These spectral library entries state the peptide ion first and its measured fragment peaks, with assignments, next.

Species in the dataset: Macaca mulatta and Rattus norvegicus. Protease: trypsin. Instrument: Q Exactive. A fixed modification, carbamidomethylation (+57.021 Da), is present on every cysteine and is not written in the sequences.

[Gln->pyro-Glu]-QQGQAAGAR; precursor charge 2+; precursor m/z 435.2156
70.066	57
71.086	40
72.081	16
74.061	21
84.045	47 (a1)
84.081	47
85.102	32
86.097	15
87.056	21
88.040	38
89.071	16
93.001	11
98.984	32
101.071	12 (imm(Q))
102.055	20
112.087	11 (imm(R-NH3))
113.071	12
127.148	6
129.066	49
129.102	70
130.086	17
134.993	11
136.075	12
137.009	30
141.065	28
144.066	23
147.112	43
150.988	17
153.003	18
158.092	73 (y1-NH3)
159.076	11
175.119	62 (y1)
186.087	39
189.086	26
195.076	14
199.071	11
200.103	15 (int(AAG))
207.070	6
210.950	13
212.103	27 (a2)
217.082	10
223.071	12 (b2-NH3)
230.151	7
240.097	82 (b2)
248.160	54
286.151	17 (y3-NH3)
297.118	32 (b3)
301.056	25
303.177	79 (y3)
314.145	29 (int(QGQ))
319.068	10
363.187	12
371.239	6
374.214	78 (y4)
412.256	27
425.178	21 (b4)
445.251	100 (y5)
496.214	19 (b5)
526.174	39
526.248	10
613.303	23 (y7-NH3)
630.329	28 (y7)
655.216	23
684.318	29
Conf.: 99%

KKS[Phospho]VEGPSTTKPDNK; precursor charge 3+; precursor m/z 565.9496
129.102	100 (b2 2+)
130.086	15 (y1-NH3)
136.062	19
136.076	5
141.102	9
147.113	21 (y1)
169.097	11
169.133	4
171.112	5
173.092	17
175.119	4
183.112	10
185.092	3 (int(PS))
187.071	3 (int(EG))
200.138	3
201.123	18 (int(VE-CO))
209.092	4
213.087	3 (int(PD))
222.124	4
226.118	5
226.154	5 (int(KP))
229.117	13 (int(VE))
230.149	5 (int(TK))
232.140	9
240.134	4
244.128	3 (y2-NH3)
244.165	14
245.076	3
256.110	4
257.196	10 (b2)
258.144	5
261.155	26 (y2)
266.149	5
272.171	4
276.154	10
335.671	4
347.165	4
387.186	3 (int(PSTT))
399.719	4
456.213	3 (y4-NH3)
470.000	4
473.234	30 (y4)
495.225	4
499.229	3
516.737	3
534.254	3
547.247	9
551.781	5
583.323	4 (y5-H2O)
601.320	15 (y5)
611.351	4 (b6-H3PO4)
669.350	4 (b13-H3PO4 2+)
670.344	4
671.338	5 (y13-H3PO4 2+)
676.285	19
701.382	5
702.378	5 (y6)
709.336	3 (b6)
718.345	3 (b13 2+)
798.431	10
803.421	6 (y7)
805.330	21
890.462	3 (y8)
904.404	24
Conf.: 95%